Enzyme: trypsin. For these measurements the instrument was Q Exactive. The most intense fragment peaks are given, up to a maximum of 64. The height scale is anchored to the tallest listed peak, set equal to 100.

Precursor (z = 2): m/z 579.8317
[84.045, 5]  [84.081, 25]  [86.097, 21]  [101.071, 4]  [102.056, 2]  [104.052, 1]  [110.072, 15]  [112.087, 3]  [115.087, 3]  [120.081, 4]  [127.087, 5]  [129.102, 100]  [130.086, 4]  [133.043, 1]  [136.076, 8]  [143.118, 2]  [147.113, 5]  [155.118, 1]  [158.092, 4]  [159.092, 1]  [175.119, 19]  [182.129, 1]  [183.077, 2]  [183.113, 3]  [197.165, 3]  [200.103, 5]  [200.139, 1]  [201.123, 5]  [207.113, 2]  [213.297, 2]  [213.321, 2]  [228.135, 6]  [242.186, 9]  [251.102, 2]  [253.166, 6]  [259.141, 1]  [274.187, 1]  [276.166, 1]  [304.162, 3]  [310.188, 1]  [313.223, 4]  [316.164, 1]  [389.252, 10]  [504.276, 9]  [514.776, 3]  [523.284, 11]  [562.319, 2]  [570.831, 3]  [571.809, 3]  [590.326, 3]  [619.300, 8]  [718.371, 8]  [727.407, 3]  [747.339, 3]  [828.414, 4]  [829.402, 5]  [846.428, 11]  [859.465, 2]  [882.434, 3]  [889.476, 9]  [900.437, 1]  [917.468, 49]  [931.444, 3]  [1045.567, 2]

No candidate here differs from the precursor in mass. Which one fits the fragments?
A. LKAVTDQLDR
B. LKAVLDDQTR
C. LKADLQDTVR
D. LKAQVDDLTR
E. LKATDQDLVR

D fits best.

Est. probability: 90%
Peak assignments: 84.045 = Q-NH3 immonium | 84.081 = K-NH3 immonium | 86.097 = L/I immonium | 101.071 = Q immonium | 112.087 = R-NH3 immonium | 158.092 = y(1)-NH3+ | 175.119 = y(1)+ | 200.103 = AQ internal | 200.139 = KA internal | 228.135 = QV internal | 242.186 = b(2)+ | 259.141 = y(2)-NH3+ | 276.166 = y(2)+ | 313.223 = b(3)+ | 389.252 = y(3)+ | 504.276 = y(4)+ | 514.776 = y(9)-NH3++ | 523.284 = y(9)++ | 619.300 = y(5)+ | 718.371 = y(6)+ | 828.414 = y(7)-H2O+ | 829.402 = y(7)-NH3+ | 846.428 = y(7)+ | 900.437 = y(8)-NH3+ | 917.468 = y(8)+ | 1045.567 = y(9)+